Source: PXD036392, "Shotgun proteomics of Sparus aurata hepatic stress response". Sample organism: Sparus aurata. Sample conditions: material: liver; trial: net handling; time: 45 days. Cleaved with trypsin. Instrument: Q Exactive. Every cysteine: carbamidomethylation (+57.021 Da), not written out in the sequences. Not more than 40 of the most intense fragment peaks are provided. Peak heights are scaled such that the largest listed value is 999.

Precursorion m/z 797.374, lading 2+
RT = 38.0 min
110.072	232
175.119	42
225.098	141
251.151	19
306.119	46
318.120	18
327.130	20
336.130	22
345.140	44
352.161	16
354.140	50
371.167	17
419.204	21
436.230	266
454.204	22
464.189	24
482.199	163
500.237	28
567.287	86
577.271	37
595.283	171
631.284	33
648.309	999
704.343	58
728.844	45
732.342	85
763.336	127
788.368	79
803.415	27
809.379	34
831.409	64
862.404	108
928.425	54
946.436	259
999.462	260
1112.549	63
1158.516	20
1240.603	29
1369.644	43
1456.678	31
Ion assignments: 648.309 (y5), 436.230 (y3), 999.462 (y8), 946.436 (b8), 110.072 (immonium H), 595.283 (b5), 482.199 (b4), 225.098 (b2), 763.336 (y6), 862.404 (y7), 567.287 (a5), 732.342 (b6), 788.368 (precursor-H2O^2), 831.409 (b7), 1112.549 (y9), 704.343 (a6), 928.425 (b8-H2O), 354.140 (b3), 728.844 (y12^2), 345.140 (int SEQ), 1369.644 (y11), 175.119 (y1), 577.271 (b5-H2O), 631.284 (y5-NH3), 1456.678 (y12), 1240.603 (y10), 500.237 (y8^2), 803.415 (a7), 464.189 (b4-H2O), 454.204 (a4), 336.130 (b3-H2O), 419.204 (y3-NH3), 327.130 (int PDN), 1158.516 (b10), 251.151 (int IH), 352.161 (int HVD)
Best candidate: HSEQIHVDPDNFR 99%
Molecular formula: C68H100N22O23 | Bonds covered: 10 of 12 | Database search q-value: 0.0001 | Order taken from the database: P9-D10, N11-F12